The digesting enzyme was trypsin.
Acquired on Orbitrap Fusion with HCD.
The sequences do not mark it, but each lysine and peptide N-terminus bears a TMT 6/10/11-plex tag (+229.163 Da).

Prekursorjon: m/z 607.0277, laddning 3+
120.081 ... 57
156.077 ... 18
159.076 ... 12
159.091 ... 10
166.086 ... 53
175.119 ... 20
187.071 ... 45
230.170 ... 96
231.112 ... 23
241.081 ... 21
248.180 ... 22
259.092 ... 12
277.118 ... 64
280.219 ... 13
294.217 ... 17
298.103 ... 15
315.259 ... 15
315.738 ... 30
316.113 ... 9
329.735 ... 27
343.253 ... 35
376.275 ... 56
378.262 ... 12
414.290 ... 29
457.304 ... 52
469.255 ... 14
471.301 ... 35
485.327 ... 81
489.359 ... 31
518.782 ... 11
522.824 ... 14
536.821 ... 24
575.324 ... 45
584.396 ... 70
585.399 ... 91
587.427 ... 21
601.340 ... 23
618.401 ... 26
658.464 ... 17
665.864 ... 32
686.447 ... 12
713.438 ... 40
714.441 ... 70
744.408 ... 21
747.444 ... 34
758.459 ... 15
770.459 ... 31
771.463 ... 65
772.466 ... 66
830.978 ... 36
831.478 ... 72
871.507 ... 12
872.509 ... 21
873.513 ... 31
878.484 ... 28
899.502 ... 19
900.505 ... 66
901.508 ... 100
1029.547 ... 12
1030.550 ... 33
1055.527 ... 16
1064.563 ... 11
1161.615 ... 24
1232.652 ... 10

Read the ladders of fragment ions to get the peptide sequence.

A precursor at m/z 607.0277 with charge 3+ means a neutral mass of 1818.061 Da.

Start at 19.018 (water plus a proton) and follow the y series from the C-terminus:
y1 376.275: +357.257 = K(+229.16)
y2 489.359: +113.084 = L/I
y3 618.401: +129.042 = E
y4 747.444: +129.043 = E
y5 878.484: +131.040 = M
y6 1064.563: +186.079 = W
y7 1161.615: +97.052 = P
y8 1232.652: +71.037 = A
Interval from the last y ion to the full peptide (MH+): 586.42 = K(+229.16) with the terminal +229.16

b-ion ladder, read starting at the N-terminus, from a single proton (1.007):
b1 587.427: +586.420 = K(+229.16) with the terminal +229.16
b2 658.464: +71.037 = A

We match the spectrum to KAPWMEELK, calculated mass 1818.068 Da. These steps cannot tell L from I.

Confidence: high, 99%
Fragment annotation:
immonium W	159.091
cleaved tag	230.170
b1++	294.217
b2++	329.735
y1	376.275
b3++	378.262
b4++	471.301
y2	489.359
b5++	536.821
b1	587.427
b6++	601.340
y3	618.401
b2	658.464
b7++	665.864
y4	747.444
y5	878.484
y6	1064.563
y7	1161.615
y8	1232.652